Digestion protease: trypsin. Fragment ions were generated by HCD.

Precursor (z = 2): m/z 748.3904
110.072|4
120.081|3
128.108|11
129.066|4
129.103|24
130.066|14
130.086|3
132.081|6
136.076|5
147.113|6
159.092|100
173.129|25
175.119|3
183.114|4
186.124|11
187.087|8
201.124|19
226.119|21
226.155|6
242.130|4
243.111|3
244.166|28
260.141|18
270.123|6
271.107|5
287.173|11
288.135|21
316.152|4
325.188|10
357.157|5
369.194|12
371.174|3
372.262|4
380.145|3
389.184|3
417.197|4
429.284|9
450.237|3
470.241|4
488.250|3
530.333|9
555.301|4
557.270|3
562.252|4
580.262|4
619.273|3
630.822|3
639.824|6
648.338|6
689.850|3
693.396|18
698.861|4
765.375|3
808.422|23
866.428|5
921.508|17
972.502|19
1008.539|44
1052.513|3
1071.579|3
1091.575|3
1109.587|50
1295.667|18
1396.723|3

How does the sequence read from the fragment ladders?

From precursor m/z 748.3904 and charge 2+, the neutral mass comes to 1494.766 Da.

The y ladder begins at 19.018 (water plus a proton) and is read from the C-terminus:
y1 147.113: +128.095 = K
y2 244.166: +97.053 = P
y3 372.262: +128.096 = K
y4 429.284: +57.022 = G
y5 530.333: +101.049 = T
y6 693.396: +163.063 = Y
y7 808.422: +115.026 = D
y8 921.508: +113.086 = L/I
y9 1008.539: +87.031 = S
y10 1109.587: +101.048 = T
y11 1295.667: +186.080 = W
y12 1396.723: +101.056 = T
Step from the final y ion to the whole peptide (MH+): 99.05 = V

The b ions, taken from the N-terminus, build up from a proton (1.007):
b2 201.124: +200.117 = a gap that fits L/I + S, or T + V (order open)
b4 488.250: +287.126 = a gap that fits M + R, or T + W (order open)

The assignment is VTWTSLDYTGKPK, and calculation gives its mass as 1494.772 Da. The masses do not tell L from I, so that choice is not read from the ladders.

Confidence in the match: very high
Marked peaks: 147.113 -> y1, 244.166 -> y2, 372.262 -> y3, 429.284 -> y4, 530.333 -> y5, 693.396 -> y6, 808.422 -> y7, 921.508 -> y8, 1008.539 -> y9, 1109.587 -> y10, 555.301 -> y10(2+), 1295.667 -> y11, 648.338 -> y11(2+), 1396.723 -> y12, 698.861 -> y12(2+), 201.124 -> b2, 488.250 -> b4, 129.103 -> y1-H2O, 130.086 -> y1-NH3, 226.155 -> y2-H2O, 1091.575 -> y10-H2O, 639.824 -> y11-NH3(2+), 689.850 -> y12-H2O(2+), 183.114 -> b2-H2O, 369.194 -> b3-H2O, 470.241 -> b4-H2O, 557.270 -> b5-H2O, 173.129 -> a2, 186.124 -> internal GK, 260.141 -> internal TW-CO, 270.123 -> internal TW-H2O, 287.173 -> internal TGK, 288.135 -> internal TW, 316.152 -> internal SLD, 371.174 -> internal TWT-H2O, 380.145 -> internal DYT, 389.184 -> internal TWT, 417.197 -> internal TSLD, 450.237 -> internal YTGK, 136.076 -> Y immonium, 159.092 -> W immonium